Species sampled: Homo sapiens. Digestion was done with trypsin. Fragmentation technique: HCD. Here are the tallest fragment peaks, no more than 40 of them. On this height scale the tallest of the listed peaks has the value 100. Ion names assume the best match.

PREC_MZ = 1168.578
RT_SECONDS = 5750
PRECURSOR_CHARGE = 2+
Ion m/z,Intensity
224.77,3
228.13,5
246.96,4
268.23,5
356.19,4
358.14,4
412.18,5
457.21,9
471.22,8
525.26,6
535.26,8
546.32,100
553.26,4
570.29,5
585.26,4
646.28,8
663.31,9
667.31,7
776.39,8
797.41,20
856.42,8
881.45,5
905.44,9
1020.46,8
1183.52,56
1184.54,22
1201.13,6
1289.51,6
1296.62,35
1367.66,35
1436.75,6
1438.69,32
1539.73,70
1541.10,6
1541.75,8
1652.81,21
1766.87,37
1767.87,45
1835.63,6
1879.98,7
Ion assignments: 228.13 -> NI internal | 356.19 -> GANI internal | 358.14 -> DGAN internal | 457.21 -> b5 | 535.26 -> y4 | 553.26 -> b6-NH3 | 570.29 -> b6 | 646.28 -> y5-NH3 | 663.31 -> y5 | 667.31 -> b7-NH3 | 776.39 -> y6 | 797.41 -> b8 | 905.44 -> y7 | 1020.46 -> y8 | 1183.52 -> y9 | 1296.62 -> y10 | 1367.66 -> y11 | 1438.69 -> y12 | 1539.73 -> y13 | 1652.81 -> y14 | 1766.87 -> y15 | 1767.87 -> y15 M+1 | 1879.98 -> y16
Likeliest peptide: VDGANINITAAIYDEIQQEMK, confident
Calculated mass: 2335.1366 Da | Matched intensity: 68% | Backbone bonds with an ion: 13 of 20 | From protein: DNA-binding protein SATB2 (SATB2, Q9UPW6) | Residues: 476-496 | Species: Homo sapiens | Precursor neutral mass: 2335.141 Da